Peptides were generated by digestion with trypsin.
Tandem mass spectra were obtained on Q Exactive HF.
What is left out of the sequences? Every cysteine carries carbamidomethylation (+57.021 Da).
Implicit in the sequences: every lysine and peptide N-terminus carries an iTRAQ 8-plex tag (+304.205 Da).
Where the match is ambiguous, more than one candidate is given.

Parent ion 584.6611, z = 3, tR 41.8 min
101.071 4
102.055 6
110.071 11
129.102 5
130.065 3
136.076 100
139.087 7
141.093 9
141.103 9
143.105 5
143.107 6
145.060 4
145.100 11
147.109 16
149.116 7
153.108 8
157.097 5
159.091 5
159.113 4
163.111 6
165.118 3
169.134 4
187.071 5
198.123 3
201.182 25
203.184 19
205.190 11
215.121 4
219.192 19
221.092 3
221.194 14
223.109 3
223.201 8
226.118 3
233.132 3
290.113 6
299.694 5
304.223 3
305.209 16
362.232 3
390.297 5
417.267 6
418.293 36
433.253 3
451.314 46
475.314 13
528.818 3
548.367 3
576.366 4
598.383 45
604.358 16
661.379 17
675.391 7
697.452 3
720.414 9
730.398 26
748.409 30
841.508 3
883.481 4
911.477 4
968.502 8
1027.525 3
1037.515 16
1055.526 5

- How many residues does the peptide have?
  It contains 11 residues.

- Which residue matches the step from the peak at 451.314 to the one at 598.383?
  It works out to 147.069, which fits phenylalanine (F) (residue mass 147.068).

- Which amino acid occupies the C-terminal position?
  K (lysine).

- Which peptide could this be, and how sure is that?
  LGEGSYGSVFK - 0.99

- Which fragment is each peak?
  102.055 immonium E, 136.076 immonium Y, 145.060 int. GS, 187.071 int. GE, 221.092 int. YG, 299.694 y2^2, 305.209 intact tag, 390.297 a1, 418.293 b1, 451.314 y1, 475.314 b2, 576.366 a3, 598.383 y2, 604.358 b3, 661.379 b4, 697.452 y3, 720.414 a5, 730.398 b5-H2O, 748.409 b5, 841.508 y5, 883.481 a6, 911.477 b6, 968.502 b7, 1027.525 a8, 1037.515 b8-H2O, 1055.526 b8

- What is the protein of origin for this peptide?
  Serine/threonine-protein kinase 3 (A0A8C2PA87), residues 33 to 43; number of other genes with the same peptide: 9.